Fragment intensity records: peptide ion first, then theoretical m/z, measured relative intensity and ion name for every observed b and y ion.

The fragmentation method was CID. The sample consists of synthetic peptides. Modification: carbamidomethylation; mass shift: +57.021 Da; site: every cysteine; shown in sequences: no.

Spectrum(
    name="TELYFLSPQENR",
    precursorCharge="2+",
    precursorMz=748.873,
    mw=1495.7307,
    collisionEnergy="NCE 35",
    msms=[(231.098, 4, "b(2)"), (289.162, 2, "y(2)"), (344.182, 11, "b(3)"), (418.204, 1, "y(3)"), (507.245, 9, "b(4)"), (577.285, 2, "y(9)++"), (633.828, 12, "y(10)++"), (643.316, 46, "y(5)"), (654.313, 14, "b(5)"), (730.348, 100, "y(6)"), (767.397, 26, "b(6)"), (843.432, 32, "y(7)"), (854.429, 15, "b(7)"), (990.500, 35, "y(8)"), (1079.541, 2, "b(9)"), (1153.564, 14, "y(9)"), (1208.583, 3, "b(10)"), (1266.648, 3, "y(10)"), (1322.626, 2, "b(11)")]
)

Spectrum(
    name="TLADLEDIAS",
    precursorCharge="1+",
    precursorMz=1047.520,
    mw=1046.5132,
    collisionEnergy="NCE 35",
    msms=[(514.287, 4, "b(5)"), (643.330, 5, "b(6)"), (758.357, 24, "b(7)"), (762.352, 1, "y(7)"), (833.389, 3, "y(8)"), (871.441, 100, "b(8)"), (942.478, 82, "b(9)")]
)

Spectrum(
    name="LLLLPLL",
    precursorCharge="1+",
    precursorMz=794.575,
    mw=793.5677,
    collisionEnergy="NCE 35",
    msms=[(227.175, 2, "b(2)"), (245.186, 3, "y(2)"), (340.259, 24, "b(3)"), (342.239, 87, "y(3)"), (453.344, 28, "b(4)"), (455.323, 20, "y(4)"), (550.396, 42, "b(5)"), (568.407, 20, "y(5)"), (663.480, 100, "b(6)"), (681.491, 52, "y(6)")]
)

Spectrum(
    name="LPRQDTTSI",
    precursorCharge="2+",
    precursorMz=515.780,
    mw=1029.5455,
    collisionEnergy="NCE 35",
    msms=[(211.144, 1, "b(2)"), (219.134, 54, "y(2)"), (320.182, 9, "y(3)"), (356.193, 2, "b(6)++"), (367.245, 10, "b(3)"), (406.717, 10, "b(7)++"), (410.712, 2, "y(7)++"), (421.229, 7, "y(4)"), (450.233, 43, "b(8)++"), (459.238, 75, "y(8)++"), (495.304, 5, "b(4)"), (610.331, 22, "b(5)"), (664.315, 4, "y(6)"), (711.378, 32, "b(6)"), (812.426, 100, "b(7)"), (820.416, 8, "y(7)"), (899.458, 29, "b(8)"), (917.469, 14, "y(8)")]
)